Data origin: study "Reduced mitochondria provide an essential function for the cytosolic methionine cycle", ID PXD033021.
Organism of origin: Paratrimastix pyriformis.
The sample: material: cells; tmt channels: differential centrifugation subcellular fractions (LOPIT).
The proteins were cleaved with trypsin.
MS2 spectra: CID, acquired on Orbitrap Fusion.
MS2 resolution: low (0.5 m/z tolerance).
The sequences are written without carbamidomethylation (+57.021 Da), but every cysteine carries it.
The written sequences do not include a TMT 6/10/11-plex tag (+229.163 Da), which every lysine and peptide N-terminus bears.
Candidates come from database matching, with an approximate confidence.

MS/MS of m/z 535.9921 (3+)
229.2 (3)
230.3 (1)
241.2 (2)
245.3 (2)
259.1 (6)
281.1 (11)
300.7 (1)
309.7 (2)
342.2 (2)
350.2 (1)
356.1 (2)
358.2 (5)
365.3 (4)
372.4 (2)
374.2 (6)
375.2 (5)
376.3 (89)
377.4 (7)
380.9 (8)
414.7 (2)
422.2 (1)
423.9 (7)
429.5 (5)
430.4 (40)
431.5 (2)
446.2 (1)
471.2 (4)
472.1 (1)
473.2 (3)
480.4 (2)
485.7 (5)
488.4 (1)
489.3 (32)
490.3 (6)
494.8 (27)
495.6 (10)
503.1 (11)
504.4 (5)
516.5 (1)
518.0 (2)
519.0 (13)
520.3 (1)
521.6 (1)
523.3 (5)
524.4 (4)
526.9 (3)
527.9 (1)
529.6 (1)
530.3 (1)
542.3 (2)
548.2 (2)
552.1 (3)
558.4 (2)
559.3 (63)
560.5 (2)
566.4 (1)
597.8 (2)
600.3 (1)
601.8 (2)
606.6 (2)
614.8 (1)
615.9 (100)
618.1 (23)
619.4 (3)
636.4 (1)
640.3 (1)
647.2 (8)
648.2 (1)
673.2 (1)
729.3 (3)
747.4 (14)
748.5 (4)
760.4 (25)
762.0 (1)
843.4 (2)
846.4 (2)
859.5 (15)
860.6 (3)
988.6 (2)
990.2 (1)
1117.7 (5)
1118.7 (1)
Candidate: GFGGVLVEELK (99%)
PTMs: only the fixed ones
Formula: C69[13C]8H126N14[15N]2O20
Error: +0.1 ppm
Share of listed intensity explained: 74%
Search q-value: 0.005
Protein: Acyl-CoA synthetase (PAPYR_4350, A0ABQ8UNM6)
Residues: 154-164
Neutral mass: 1604.954 Da
Termini: one end was not made by the enzyme
Residues the ladder does not order: G1-G3, G4-V5
Peak identities: {"a(1)": 259.1, "y(1)-H2O": 358.2, "y(4)++": 374.2, "y(1)": 376.3, "y(1) isotope": 377.4, "b(6)++": 380.9, "y(5)-H2O++": 414.7, "y(5)++": 423.9, "b(7)++": 430.4, "b(3)-H2O": 473.2, "y(6)++": 480.4, "y(2)": 489.3, "y(2) isotope": 490.3, "b(8)++": 494.8, "y(8)++": 558.4, "b(9)++": 559.3, "b(10)++": 615.9, "b(5)": 647.2, "b(5) isotope": 648.2, "y(4)-H2O": 729.3, "y(4)": 747.4, "y(4) isotope": 748.5, "b(6)": 760.4, "b(7)": 859.5, "b(7) isotope": 860.6, "b(9)": 1117.7, "b(9) isotope": 1118.7}